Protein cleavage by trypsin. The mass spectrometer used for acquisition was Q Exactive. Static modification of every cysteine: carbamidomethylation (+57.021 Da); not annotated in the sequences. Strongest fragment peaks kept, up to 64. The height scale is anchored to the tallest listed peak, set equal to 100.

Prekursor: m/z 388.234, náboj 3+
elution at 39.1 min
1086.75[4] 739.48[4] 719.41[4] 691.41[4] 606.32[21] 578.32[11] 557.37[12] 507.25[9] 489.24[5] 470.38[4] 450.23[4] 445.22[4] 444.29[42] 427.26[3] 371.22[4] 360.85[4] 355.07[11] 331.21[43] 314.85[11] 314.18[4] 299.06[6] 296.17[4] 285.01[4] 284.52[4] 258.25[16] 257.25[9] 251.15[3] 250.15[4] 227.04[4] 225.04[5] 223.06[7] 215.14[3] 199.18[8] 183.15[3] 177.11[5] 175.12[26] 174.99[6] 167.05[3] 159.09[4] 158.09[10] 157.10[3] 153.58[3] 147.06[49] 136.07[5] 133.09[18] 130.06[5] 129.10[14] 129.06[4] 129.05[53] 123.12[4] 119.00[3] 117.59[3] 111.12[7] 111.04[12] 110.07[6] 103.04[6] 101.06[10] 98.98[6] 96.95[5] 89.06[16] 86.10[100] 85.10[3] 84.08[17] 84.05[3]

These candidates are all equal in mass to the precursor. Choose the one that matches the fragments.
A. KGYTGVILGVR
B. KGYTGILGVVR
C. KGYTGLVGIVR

KGYTGVILGVR, labeled A.

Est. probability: 0.99
Fragment ions:
84.08,immonium K-NH3
86.10,immonium L/I
129.10,int(GV-CO)
136.07,immonium Y
157.10,int(GV)
158.09,y1-NH3
175.12,y1
314.18,y3-NH3
331.21,y3
371.22,int(TGVI)
427.26,y4-NH3
444.29,y4
450.23,b4
489.24,b5-H2O
507.25,b5
557.37,y5
578.32,a6
606.32,b6
691.41,a7
719.41,b7